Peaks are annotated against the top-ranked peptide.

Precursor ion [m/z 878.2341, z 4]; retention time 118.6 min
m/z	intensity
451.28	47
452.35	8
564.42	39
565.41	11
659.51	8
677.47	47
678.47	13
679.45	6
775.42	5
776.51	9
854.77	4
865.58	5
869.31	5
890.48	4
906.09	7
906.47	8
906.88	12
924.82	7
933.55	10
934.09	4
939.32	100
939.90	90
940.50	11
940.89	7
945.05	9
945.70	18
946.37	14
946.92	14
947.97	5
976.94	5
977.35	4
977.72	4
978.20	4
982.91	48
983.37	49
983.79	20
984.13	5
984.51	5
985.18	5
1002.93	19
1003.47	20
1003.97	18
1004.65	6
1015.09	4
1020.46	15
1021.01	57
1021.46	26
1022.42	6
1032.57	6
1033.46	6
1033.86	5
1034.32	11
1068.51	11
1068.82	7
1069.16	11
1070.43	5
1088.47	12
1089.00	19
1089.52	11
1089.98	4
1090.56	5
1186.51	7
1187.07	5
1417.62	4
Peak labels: 451.28 (y1) | 564.42 (y2) | 677.47 (y3) | 776.51 (y4) | 939.32 (y23^3+) | 945.70 (b5) | 946.37 (b14^2+) | 1003.47 (b15^2+) | 1089.00 (b17^2+) | 1186.51 (b19^2+) | 659.51 (y3-H2O) | 452.35 (y1 M+1) | 565.41 (y2 M+1) | 678.47 (y3 M+1)
Rank 1: (+304.21)-ENFLHMSVQSDDALLGNPVNFTVILK(+304.21) (90%)
Mods: a TMTpro tag on the N-terminus and a TMTpro tag on K26
Molecular formula: C146[13C]14H255N35[15N]4O46S
Theoretical neutral mass: 3508.8885 Da
Error: +5.3 ppm
Intensity explained: 37%
Bonds covered: 10 of 25
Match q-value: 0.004

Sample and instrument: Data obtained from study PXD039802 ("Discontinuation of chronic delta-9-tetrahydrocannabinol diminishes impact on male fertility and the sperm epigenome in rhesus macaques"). Sample source (organism): Macaca mulatta. Sample conditions: run type: fraction series; material: seminal fluid; mixed conditions: pre-THC, moderate THC, heavy THC and post-discontinuation samples plus pooled reference. enzyme=trypsin. Data were collected on Orbitrap Fusion. The fragment scans are low resolution (about ±0.5 m/z).